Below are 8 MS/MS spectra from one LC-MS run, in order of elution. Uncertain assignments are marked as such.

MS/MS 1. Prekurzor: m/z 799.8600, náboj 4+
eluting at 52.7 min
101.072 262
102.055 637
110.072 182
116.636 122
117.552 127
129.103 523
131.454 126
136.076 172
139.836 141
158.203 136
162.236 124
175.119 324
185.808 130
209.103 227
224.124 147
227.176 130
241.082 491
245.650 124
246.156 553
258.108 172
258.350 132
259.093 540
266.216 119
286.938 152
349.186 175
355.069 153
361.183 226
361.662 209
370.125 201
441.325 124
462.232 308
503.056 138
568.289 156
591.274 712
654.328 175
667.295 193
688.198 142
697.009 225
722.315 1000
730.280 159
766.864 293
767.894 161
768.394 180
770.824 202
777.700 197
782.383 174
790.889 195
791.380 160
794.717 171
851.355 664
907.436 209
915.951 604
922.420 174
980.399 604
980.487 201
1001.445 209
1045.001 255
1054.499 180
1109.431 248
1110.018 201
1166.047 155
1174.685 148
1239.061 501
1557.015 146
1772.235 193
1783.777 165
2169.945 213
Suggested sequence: ILQLKESRQEEM(ox)NSQQEEEEMETDAR (fairly high)
Peak identities: 175.119 y1; 246.156 y2; 361.183 y3; 462.232 y4; 591.274 y5; 722.315 y6; 361.662 y6 2+; 851.355 y7; 980.399 y8; 227.176 b2; 568.289 b14 3+; 915.951 b15 2+; 907.436 b15-NH3 2+; 101.072 Imm-Q; 102.055 Imm-E

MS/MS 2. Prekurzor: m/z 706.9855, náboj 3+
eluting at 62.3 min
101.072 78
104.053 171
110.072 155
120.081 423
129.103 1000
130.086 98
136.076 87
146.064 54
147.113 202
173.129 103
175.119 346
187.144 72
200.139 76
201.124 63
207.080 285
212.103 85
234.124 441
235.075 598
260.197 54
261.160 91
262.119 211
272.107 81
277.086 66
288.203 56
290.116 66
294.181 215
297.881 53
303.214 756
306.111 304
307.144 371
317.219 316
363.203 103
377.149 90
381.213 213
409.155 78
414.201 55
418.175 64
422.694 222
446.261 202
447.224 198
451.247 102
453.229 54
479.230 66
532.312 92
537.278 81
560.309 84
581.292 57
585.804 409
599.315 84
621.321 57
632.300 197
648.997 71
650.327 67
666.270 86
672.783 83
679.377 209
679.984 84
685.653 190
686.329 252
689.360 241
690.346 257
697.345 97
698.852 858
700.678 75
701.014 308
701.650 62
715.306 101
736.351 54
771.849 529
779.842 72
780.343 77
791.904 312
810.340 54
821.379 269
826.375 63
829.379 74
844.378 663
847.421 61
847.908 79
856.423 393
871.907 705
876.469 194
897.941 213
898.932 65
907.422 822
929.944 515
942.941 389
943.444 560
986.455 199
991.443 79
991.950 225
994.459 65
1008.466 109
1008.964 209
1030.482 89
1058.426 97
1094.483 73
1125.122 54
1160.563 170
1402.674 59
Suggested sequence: M(ox)SAATVLSREPYMC(cam)AQC(cam)K (high)
Peak identities: 147.113 y1; 307.144 y2; 666.270 y5; 715.306 y11 2+; 771.849 y12 2+; 821.379 y13 2+; 871.907 y14 2+; 907.422 y15 2+; 942.941 y16 2+; 986.455 y17 2+; 235.075 b2; 306.111 b3; 377.149 b4; 690.346 b7; 129.103 y1-H2O; 130.086 y1-NH3; 290.116 y2-NH3; 418.175 y3-NH3; 414.201 b5-CH4SO; 207.080 a2; 685.653 precursor-CH4SO 3+; 101.072 Imm-Q; 104.053 Imm-M; 136.076 Imm-Y; 943.444 y16 2+ 13C

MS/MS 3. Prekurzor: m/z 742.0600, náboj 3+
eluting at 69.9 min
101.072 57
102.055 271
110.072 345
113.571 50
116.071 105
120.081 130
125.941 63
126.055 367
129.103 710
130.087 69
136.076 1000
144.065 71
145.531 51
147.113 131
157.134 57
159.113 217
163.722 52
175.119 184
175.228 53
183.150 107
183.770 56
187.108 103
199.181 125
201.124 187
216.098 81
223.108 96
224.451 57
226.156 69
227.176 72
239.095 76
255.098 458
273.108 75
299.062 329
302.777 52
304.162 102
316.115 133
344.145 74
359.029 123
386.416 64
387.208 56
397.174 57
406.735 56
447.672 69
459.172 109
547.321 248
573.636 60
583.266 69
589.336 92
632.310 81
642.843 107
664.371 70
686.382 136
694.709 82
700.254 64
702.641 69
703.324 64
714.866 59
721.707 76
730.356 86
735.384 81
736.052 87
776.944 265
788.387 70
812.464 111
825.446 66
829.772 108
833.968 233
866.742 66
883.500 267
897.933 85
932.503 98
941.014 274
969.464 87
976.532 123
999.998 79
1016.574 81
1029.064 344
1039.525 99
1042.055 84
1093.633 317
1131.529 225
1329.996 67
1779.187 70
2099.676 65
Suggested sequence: (ac)-TEADVNPKAYPLADAHLTKK (high)
Peak identities: 147.113 y1; 812.464 y7; 406.735 y7 2+; 883.500 y8; 1093.633 y10; 547.321 y10 2+; 664.371 y12 2+; 776.944 y14 2+; 833.968 y15 2+; 941.014 y17 2+; 976.532 y18 2+; 144.065 b1; 273.108 b2; 344.145 b3; 459.172 b4; 1131.529 b10; 1039.525 b19 2+; 129.103 y1-H2O; 130.087 y1-NH3; 825.446 y15-NH3 2+; 932.503 y17-NH3 2+; 255.098 b2-H2O; 116.071 a1; 736.052 precursor-H2O 3+; 226.156 int(PK); 316.115 int(EAD); 102.055 Imm-E; 110.072 Imm-H; 136.076 Imm-Y

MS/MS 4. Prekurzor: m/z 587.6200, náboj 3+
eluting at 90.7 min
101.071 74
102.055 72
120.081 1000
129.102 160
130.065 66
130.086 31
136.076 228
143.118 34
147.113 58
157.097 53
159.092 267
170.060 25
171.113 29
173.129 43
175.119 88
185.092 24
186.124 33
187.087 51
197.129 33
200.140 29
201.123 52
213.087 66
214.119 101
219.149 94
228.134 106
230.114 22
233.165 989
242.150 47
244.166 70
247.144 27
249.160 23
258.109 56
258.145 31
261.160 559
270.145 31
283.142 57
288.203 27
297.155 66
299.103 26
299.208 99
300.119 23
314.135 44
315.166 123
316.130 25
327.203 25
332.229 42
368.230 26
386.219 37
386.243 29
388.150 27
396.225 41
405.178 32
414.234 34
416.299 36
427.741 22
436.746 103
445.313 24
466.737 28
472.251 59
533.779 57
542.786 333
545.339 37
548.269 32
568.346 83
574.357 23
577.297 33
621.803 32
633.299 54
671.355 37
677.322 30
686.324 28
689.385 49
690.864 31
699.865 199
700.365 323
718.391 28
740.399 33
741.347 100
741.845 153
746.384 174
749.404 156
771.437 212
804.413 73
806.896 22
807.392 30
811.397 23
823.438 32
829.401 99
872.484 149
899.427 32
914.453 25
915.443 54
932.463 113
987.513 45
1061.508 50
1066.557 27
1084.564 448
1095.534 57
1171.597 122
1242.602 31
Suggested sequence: FLQEFYQDDELGKK as its M+1 isotope (low) / FLQ(deam)EFYQDDELGKK (low)
Deamidation and a 13C precursor both add about 1 Da.
Peak identities (best match): 147.113 y1; 332.229 y3; 445.313 y4; 574.357 y5; 689.385 y6; 804.413 y7; 932.463 y8; 466.737 y8 2+; 1095.534 y9; 548.269 y9 2+; 1242.602 y10; 621.803 y10 2+; 686.324 y11 2+; 806.896 y13 2+; 261.160 b2; 129.102 y1-H2O; 130.086 y1-NH3; 914.453 y8-H2O; 915.443 y8-NH3; 677.322 y11-H2O 2+; 741.347 y12-H2O 2+; 741.845 y12-NH3 2+; 233.165 a2; 143.118 int(LG-CO); 171.113 int(LG); 186.124 int(GK); 230.114 int(QE-CO); 242.150 int(LQ); 258.109 int(QE); 299.208 int(LGK); 405.178 int(QEF); 101.071 Imm-Q; 102.055 Imm-E; 120.081 Imm-F; 136.076 Imm-Y; 807.392 y13 2+ 13C
Looks chimeric with: IFVGGLSPDTPEEKIR (3+, m/z 586.65): 175.119 y1; 288.203 y2; 416.299 y3; 545.339 y4; 771.437 b8; 872.484 y7; 987.513 b10; 1084.564 b11; 1171.597 y10

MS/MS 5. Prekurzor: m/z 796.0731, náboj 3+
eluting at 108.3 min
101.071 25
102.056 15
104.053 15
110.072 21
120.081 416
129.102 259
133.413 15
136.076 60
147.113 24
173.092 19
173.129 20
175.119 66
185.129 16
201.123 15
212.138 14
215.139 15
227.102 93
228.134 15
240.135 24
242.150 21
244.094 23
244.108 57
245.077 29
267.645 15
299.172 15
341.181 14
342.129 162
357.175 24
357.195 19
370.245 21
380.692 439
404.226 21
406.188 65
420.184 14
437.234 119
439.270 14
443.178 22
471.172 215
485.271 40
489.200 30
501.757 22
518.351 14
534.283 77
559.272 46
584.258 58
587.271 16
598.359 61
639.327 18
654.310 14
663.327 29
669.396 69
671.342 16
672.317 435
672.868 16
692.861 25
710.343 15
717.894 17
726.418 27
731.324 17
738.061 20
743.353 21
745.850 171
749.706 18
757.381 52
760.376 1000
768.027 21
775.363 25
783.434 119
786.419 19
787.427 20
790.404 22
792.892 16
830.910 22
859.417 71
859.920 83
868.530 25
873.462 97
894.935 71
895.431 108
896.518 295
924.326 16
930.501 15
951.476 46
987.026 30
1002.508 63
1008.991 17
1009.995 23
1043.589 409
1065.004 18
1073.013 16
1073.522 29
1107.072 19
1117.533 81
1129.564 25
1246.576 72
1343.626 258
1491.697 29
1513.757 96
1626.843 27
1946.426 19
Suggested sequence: KLQDLAGGIFPEDEIPEKAC(cam)R (high)
Peak identities: 175.119 y1; 406.188 y3; 534.283 y4; 267.645 y4 2+; 663.327 y5; 760.376 y6; 380.692 y6 2+; 873.462 y7; 437.234 y7 2+; 1002.508 y8; 501.757 y8 2+; 1117.533 y9; 559.272 y9 2+; 1246.576 y10; 1343.626 y11; 672.317 y11 2+; 745.850 y12 2+; 830.910 y14 2+; 859.417 y15 2+; 894.935 y16 2+; 951.476 y17 2+; 1008.991 y18 2+; 1073.013 y19 2+; 1129.564 y20 2+; 370.245 b3; 485.271 b4; 598.359 b5; 669.396 b6; 726.418 b7; 783.434 b8; 896.518 b9; 1043.589 b10; 692.861 b13 2+; 1513.757 b14; 757.381 b14 2+; 1626.843 b15; 743.353 y6-NH3; 868.530 a9; 790.404 precursor-NH3 3+; 185.129 int(LA); 227.102 int(PE); 228.134 int(GGI); 242.150 int(LQ); 244.094 int(QD); 245.077 int(ED); 299.172 int(LAGG); 342.129 int(PED); 357.175 int(LQD); 471.172 int(PEDE); 489.200 int(FPED); 584.258 int(PEDEI); 101.071 Imm-Q; 102.056 Imm-E; 120.081 Imm-F; 859.920 y15 2+ 13C; 895.431 y16 2+ 13C; 1073.522 y19 2+ 13C

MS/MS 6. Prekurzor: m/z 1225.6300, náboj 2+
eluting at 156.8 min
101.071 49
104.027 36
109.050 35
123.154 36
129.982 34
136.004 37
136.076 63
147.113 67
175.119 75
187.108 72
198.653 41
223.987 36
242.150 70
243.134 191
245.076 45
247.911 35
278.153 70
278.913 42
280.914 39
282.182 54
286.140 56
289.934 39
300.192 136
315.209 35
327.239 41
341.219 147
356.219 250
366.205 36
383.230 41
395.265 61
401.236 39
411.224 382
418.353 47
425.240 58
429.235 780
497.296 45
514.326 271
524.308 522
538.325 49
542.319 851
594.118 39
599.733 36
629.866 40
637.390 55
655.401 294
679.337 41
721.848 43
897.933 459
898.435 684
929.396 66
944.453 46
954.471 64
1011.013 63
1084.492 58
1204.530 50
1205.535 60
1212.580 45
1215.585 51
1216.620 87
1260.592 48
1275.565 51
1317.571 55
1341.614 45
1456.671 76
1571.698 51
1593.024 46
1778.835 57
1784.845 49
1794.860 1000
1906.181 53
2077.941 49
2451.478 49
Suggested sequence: SVLELIPELNEKEEAYNSLMK as its M+1 isotope (fairly high)
Peak identities: 147.113 y1; 278.153 y2; 1084.492 y9; 1212.580 y10; 1794.860 y15; 897.933 y15 2+; 954.471 y16 2+; 1011.013 y17 2+; 187.108 b2; 300.192 b3; 429.235 b4; 542.319 b5; 655.401 b6; 282.182 b3-H2O; 411.224 b4-H2O; 524.308 b5-H2O; 637.390 b6-H2O; 401.236 a4; 514.326 a5; 1216.620 precursor-NH3 2+; 243.134 int(LE); 356.219 int(LEL); 136.076 Imm-Y; 898.435 y15 2+ 13C

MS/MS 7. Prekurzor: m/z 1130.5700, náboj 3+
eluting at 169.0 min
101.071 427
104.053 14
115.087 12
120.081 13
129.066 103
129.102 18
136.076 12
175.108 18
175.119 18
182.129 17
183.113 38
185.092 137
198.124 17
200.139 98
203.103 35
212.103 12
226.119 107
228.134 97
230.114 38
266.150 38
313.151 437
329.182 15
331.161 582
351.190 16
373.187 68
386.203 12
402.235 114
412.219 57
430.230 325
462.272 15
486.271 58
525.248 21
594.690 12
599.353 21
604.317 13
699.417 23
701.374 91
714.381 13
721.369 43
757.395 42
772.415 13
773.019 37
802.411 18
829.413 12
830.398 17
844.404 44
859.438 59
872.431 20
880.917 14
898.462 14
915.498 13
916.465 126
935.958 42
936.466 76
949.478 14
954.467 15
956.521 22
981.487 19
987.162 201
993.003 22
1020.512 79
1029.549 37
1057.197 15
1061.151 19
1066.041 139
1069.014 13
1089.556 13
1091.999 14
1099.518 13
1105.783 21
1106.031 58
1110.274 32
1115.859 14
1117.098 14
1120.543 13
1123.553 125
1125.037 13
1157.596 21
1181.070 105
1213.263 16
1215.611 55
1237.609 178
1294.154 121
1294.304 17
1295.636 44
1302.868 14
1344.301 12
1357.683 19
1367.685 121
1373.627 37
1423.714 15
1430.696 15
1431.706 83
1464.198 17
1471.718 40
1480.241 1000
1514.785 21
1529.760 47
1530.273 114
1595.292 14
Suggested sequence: TTQVPQFILDDFIQNDRAAEC(cam)NIVVTQPR as its M+1 isotope (fairly high)
Peak identities: 175.119 y1; 699.417 y6; 1215.611 y10; 1357.683 y12; 757.395 y13 2+; 935.958 y16 2+; 1066.041 y18 2+; 1123.553 y19 2+; 1181.070 y20 2+; 1237.609 y21 2+; 1294.154 y22 2+; 1367.685 y23 2+; 1431.706 y24 2+; 1480.241 y25 2+; 1529.760 y26 2+; 203.103 b2; 331.161 b3; 430.230 b4; 802.411 b7; 915.498 b8; 1471.718 y25-NH3 2+; 185.092 b2-H2O; 313.151 b3-H2O; 412.219 b4-H2O; 898.462 b8-NH3; 175.108 a2; 402.235 a4; 198.124 int(PQ-CO); 200.139 int(QV-CO); 212.103 int(TQ-H2O); 226.119 int(PQ); 228.134 int(QV); 230.114 int(TQ); 329.182 int(TQV); 373.187 int(PQF); 486.271 int(PQFI); 599.353 int(PQFIL); 714.381 int(PQFILD); 101.071 Imm-Q; 120.081 Imm-F; 936.466 y16 2+ 13C; 1530.273 y26 2+ 13C

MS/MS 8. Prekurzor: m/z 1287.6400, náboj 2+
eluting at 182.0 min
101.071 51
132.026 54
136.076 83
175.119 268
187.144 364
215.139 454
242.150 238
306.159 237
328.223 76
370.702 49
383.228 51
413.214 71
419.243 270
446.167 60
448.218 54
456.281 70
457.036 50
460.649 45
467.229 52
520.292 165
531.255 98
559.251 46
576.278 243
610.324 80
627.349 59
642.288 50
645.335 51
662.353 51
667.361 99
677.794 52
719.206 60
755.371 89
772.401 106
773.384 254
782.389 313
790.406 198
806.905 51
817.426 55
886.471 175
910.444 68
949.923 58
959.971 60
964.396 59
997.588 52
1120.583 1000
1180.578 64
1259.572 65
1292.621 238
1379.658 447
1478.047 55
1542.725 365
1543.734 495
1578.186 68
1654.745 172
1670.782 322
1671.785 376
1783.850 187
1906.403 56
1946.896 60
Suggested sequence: TILQGNYIQYSGDPLQDFTLMR as its M+1 isotope (fairly high)
Peak identities: 175.119 y1; 306.159 y2; 419.243 y3; 520.292 y4; 667.361 y5; 782.389 y6; 910.444 y7; 1120.583 y9; 1292.621 y11; 1379.658 y12; 1542.725 y13; 1670.782 y14; 215.139 b2; 328.223 b3; 456.281 b4; 627.349 b6; 790.406 b7; 610.324 b6-NH3; 772.401 b7-H2O; 773.384 b7-NH3; 886.471 b8-NH3; 187.144 a2; 242.150 int(LQ); 413.214 int(LQGN); 448.218 int(GNYI); 101.071 Imm-Q; 136.076 Imm-Y; 1543.734 y13 13C; 1671.785 y14 13C

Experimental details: Derived from Homo sapiens. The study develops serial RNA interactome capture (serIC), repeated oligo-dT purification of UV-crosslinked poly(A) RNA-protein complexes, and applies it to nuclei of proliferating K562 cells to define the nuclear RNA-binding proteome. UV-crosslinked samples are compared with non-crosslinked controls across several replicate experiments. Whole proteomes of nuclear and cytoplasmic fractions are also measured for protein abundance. The sample: strain: K562; material: nuclear fraction; extract: total protein; method: nanoLC-MS/MS Q Exactive Plus, data-dependent. Digestion protease: trypsin. Fragmentation used: HCD.